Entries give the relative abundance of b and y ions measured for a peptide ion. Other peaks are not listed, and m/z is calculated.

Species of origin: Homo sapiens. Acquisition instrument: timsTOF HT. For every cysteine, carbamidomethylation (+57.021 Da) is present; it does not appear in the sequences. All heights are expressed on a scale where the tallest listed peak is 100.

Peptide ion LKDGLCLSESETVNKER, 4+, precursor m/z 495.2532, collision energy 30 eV
• (373.711 21) [y6^2]
• (414.235 67) [b4]
• (432.257 100) [y3]
• (527.319 68) [b5]
• (546.270 47) [y9^2]
• (546.299 22) [y4]
• (589.786 16) [y10^2]
• (645.368 52) [y5]
• (687.349 25) [b6]
• (746.416 45) [y6]
• (875.458 36) [y7]
• (962.490 20) [y8]

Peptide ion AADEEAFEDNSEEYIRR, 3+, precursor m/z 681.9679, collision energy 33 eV
• (258.108 53) [b3]
• (516.194 56) [b5]
• (533.767 33) [y8^2]
• (587.231 22) [b6]
• (591.281 54) [y9^2]
• (655.802 52) [y10^2]
• (729.336 63) [y11^2]
• (734.299 41) [b7]
• (736.410 25) [y5]
• (764.855 100) [y12^2]
• (829.376 76) [y13^2]
• (865.453 16) [y6]
• (893.898 35) [y14^2]
• (951.411 60) [y15^2]
• (986.930 32) [y16^2]

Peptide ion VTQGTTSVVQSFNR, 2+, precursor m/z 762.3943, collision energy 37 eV
• (289.162 32) [y2]
• (329.182 68) [b3]
• (386.203 55) [b4]
• (436.230 87) [y3]
• (487.251 70) [b5]
• (523.262 70) [y4]
• (588.299 52) [b6]
• (651.321 69) [y5]
• (675.331 42) [b7]
• (750.389 59) [y6]
• (774.399 50) [b8]
• (849.458 47) [y7]
• (873.468 30) [b9]
• (936.490 33) [y8]
• (1001.526 72) [b10]
• (1037.537 100) [y9]
• (1088.558 37) [b11]
• (1138.585 54) [y10]
• (1195.607 25) [y11]
• (1323.665 27) [y12]

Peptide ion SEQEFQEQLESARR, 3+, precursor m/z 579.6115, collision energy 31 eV
• (217.082 19) [b2]
• (345.140 8) [b3]
• (430.241 30) [y7^2]
• (474.183 21) [b4]
• (489.289 19) [y4]
• (494.762 25) [y8^2]
• (558.791 56) [y9^2]
• (618.332 58) [y5]
• (621.251 23) [b5]
• (632.326 100) [y10^2]
• (696.847 44) [y11^2]
• (731.416 11) [y6]
• (760.876 37) [y12^2]
• (825.398 13) [y13^2]
• (859.474 32) [y7]
• (988.517 15) [y8]
• (1116.576 11) [y9]

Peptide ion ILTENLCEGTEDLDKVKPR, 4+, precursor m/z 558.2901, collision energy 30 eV
• (627.430 37) [y5]
• (629.344 81) [y11^2]
• (693.865 81) [y12^2]
• (773.880 41) [y13^2]
• (830.422 100) [y14^2]
• (887.444 50) [y15^2]
• (970.568 58) [y8]
• (973.466 52) [b8]

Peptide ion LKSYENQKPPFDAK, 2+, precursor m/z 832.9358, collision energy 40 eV
• (329.218 70) [b3]
• (333.177 65) [y3]
• (492.282 100) [b4]
• (621.324 34) [b5]
• (674.351 58) [y6]
• (802.446 33) [y7]
• (991.521 68) [b8]

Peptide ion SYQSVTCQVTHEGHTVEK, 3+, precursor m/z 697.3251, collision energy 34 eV
• (251.103 19) [b2]
• (276.155 40) [y2]
• (375.224 13) [y3]
• (379.161 26) [b3]
• (466.193 62) [b4]
• (468.730 27) [y8^2]
• (476.271 31) [y4]
• (519.254 28) [y9^2]
• (565.262 18) [b5]
• (613.330 22) [y5]
• (632.818 34) [y11^2]
• (670.352 27) [y6]
• (712.833 47) [y12^2]
• (763.357 74) [y13^2]
• (799.394 15) [y7]
• (812.891 38) [y14^2]
• (856.407 100) [y15^2]
• (920.436 77) [y16^2]
• (936.453 20) [y8]
• (1001.968 23) [y17^2]
• (1037.501 19) [y9]
• (1136.569 11) [y10]
• (1424.659 12) [y12]
• (1525.706 13) [y13]

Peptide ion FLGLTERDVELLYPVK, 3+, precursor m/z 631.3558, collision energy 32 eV
• (318.181 85) [b3]
• (343.234 50) [y3]
• (506.297 38) [y4]
• (619.381 37) [y5]
• (731.401 36) [y12^2]
• (787.943 35) [y13^2]
• (816.454 55) [y14^2]
• (817.457 24) [b7]
• (872.996 75) [y15^2]
• (873.477 100) [b15^2]

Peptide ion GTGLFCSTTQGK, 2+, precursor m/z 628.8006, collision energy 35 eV
• (329.182 62) [b4]
• (332.193 46) [y3]
• (433.241 100) [y4]
• (476.250 55) [b5]
• (534.288 71) [y5]
• (621.320 30) [y6]
• (723.313 37) [b7]
• (781.351 44) [y7]
• (928.419 23) [y8]
• (1041.503 49) [y9]
• (1053.467 51) [b10]
• (1098.525 38) [y10]

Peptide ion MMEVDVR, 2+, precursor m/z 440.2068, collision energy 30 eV
• (274.187 98) [y2]
• (389.214 32) [y3]
• (488.283 63) [y4]
• (617.325 50) [y5]
• (748.366 100) [y6]

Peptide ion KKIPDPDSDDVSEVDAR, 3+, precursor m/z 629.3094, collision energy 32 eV
• (246.156 42) [y2]
• (338.667 74) [y6^2]
• (361.183 26) [y3]
• (370.281 39) [b3]
• (460.251 18) [y4]
• (556.267 58) [b10^2]
• (582.361 55) [b5]
• (589.294 70) [y5]
• (605.801 100) [b11^2]
• (652.784 52) [y12^2]
• (676.326 44) [y6]
• (775.394 25) [y7]
• (879.413 81) [y16^2]
• (890.421 36) [y8]

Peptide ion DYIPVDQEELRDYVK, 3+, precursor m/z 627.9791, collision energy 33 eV
• (279.098 54) [b2]
• (397.232 57) [y6^2]
• (524.271 28) [y4]
• (590.304 100) [y9^2]
• (647.817 57) [y10^2]
• (679.833 65) [b11^2]
• (745.878 64) [y12^2]
• (793.457 40) [y6]
• (802.420 75) [y13^2]
• (1294.627 23) [y10]

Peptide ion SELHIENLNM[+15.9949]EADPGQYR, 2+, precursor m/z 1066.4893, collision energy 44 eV
• (467.225 98) [b4]
• (523.262 51) [y4]
• (580.309 91) [b5]
• (620.315 37) [y5]
• (823.394 100) [b7]
• (936.479 31) [b8]
• (1050.521 30) [b9]
• (1512.663 59) [b13]